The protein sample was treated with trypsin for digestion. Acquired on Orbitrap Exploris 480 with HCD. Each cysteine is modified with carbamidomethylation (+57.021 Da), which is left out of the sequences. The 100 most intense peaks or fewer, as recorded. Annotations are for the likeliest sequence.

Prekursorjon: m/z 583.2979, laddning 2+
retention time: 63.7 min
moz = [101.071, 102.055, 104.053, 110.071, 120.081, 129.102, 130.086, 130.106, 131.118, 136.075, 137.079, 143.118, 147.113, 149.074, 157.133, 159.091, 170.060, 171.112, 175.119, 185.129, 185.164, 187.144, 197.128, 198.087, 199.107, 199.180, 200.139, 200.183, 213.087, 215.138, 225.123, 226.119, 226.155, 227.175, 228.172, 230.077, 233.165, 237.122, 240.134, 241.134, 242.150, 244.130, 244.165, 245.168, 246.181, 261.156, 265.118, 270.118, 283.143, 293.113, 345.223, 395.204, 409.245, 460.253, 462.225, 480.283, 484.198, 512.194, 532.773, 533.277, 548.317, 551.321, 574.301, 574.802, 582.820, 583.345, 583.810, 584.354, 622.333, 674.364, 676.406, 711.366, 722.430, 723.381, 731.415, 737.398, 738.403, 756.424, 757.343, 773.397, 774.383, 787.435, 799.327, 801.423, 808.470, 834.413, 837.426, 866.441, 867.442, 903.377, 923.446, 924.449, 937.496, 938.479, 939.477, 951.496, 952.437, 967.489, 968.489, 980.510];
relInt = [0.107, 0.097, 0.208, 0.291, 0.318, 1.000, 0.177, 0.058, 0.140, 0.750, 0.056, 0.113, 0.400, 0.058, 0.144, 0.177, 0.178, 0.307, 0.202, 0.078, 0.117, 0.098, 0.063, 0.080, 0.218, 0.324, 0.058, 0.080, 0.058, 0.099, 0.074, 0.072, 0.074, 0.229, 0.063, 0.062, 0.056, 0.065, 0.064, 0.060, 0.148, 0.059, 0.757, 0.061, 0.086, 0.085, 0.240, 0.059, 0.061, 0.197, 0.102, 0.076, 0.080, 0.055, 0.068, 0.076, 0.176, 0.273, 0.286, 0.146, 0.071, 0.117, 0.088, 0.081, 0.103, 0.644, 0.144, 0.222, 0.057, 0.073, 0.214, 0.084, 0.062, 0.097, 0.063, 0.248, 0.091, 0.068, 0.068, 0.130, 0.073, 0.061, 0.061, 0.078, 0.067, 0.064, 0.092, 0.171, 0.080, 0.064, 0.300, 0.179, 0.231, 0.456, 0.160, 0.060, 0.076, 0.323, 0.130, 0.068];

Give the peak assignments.
y1-H2O+ = 129.102 | imm. Y = 136.075 | y1+ = 147.113 | y8+ = 967.489 | a2+ = 171.112 | y9++ = 532.773 | y6+ = 737.398 | b2+ = 199.107 | y1-NH3+ = 130.086 | imm. W = 159.091 | y7+ = 866.441 | y9++ isotope = 533.277 | y8+ isotope = 968.489 | y5+ = 551.321 | imm. E = 102.055 | y6+ isotope = 738.403 | y2+ = 246.181 | y7+ isotope = 867.442 | y3+ = 409.245 | y4+ = 480.283 | y2-H2O+ = 228.172 | y1-H2O+ isotope = 130.106 | imm. Y isotope = 137.079

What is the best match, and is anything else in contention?
TPTEWAAYVK
How sure: confident, 99%
Close rivals: none found

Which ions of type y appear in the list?
y1, y2, y3, y4, y5, y6, y7, y8 and y9.

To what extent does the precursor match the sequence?
By calculation the m/z is 583.2980, which means an error of -0.2 ppm.

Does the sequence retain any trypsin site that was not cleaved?
The peptide contains none.